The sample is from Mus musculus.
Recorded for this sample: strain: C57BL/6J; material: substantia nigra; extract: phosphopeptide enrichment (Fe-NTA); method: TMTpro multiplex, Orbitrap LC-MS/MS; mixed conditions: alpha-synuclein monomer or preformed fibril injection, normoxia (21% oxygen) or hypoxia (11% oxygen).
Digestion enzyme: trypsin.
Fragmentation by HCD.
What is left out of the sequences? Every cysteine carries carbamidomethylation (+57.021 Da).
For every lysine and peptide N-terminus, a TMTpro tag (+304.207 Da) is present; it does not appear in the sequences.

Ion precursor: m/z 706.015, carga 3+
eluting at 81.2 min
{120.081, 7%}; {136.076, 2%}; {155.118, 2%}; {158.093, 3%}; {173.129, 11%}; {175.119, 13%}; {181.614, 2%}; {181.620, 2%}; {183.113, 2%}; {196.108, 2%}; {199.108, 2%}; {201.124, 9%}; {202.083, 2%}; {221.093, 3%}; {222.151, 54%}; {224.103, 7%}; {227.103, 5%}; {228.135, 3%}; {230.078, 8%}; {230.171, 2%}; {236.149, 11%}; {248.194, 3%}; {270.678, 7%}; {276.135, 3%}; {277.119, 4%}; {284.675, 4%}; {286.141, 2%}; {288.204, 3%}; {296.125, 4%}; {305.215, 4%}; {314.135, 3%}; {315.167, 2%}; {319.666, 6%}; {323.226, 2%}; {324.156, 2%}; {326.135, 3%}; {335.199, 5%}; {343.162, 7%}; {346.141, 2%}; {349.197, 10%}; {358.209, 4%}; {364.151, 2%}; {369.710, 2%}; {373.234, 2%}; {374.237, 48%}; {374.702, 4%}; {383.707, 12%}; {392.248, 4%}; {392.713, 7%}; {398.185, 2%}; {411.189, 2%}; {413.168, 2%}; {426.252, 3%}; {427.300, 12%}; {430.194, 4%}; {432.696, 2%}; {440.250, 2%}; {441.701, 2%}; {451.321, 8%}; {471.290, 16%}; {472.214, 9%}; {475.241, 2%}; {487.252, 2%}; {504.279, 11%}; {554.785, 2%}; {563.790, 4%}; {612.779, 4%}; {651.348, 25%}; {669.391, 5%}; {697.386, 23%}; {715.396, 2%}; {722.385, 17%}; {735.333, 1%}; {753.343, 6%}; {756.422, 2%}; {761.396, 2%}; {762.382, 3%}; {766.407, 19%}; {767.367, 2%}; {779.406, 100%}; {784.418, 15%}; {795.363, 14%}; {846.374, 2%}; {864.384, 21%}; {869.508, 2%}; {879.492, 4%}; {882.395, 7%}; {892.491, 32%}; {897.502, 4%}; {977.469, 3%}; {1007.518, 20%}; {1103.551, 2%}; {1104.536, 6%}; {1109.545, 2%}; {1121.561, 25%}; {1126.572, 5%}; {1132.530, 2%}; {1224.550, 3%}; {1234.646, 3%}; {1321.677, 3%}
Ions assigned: {"120.081": "imm F", "158.093": "y1-NH3", "173.129": "internal SL-CO", "175.119": "y1", "183.113": "internal SL-H2O", "199.108": "internal PE-CO", "201.124": "internal SL", "202.083": "internal ND-CO", "227.103": "internal PE", "228.135": "internal LN", "230.078": "internal ND", "276.135": "internal GAF", "277.119": "internal FE", "286.141": "internal DLG", "288.204": "y2", "296.125": "internal PES-H2O", "305.215": "intact tag", "314.135": "internal PES", "315.167": "internal SLN", "324.156": "internal PPE", "343.162": "internal LND", "346.141": "internal FES-H2O", "358.209": "y3-NH3", "364.151": "internal FES", "411.189": "internal PPES", "430.194": "internal SLND", "471.290": "b2-H3PO4", "472.214": "b1", "487.252": "y4-NH3", "504.279": "y4", "651.348": "y5", "697.386": "b4-H3PO4", "722.385": "y6", "761.396": "y7-H2O", "762.382": "y7-NH3", "767.367": "a4", "779.406": "y7", "784.418": "b5-H3PO4", "795.363": "b4", "864.384": "b5-H2O", "882.395": "b5", "892.491": "y8", "897.502": "b6-H3PO4", "977.469": "b6-H2O", "1007.518": "y9", "1103.551": "y10-H2O", "1104.536": "y10-NH3", "1121.561": "y10", "1126.572": "b8-H3PO4", "1224.550": "b8", "1234.646": "y11", "1321.677": "y12"}
Leading candidate: S[Phospho]PPESLNDLGAFESLR (very strong)
Modified residues: phosphorylation on S1
Elemental formula: C83[13C]7H144N21[15N]2O33P
Theoretical neutral mass: 2115.0210 Da
Intensity explained: 62%
Precursor neutral mass: 2115.023 Da
Order not fixed by the main ion series: P2-E4, E13-S14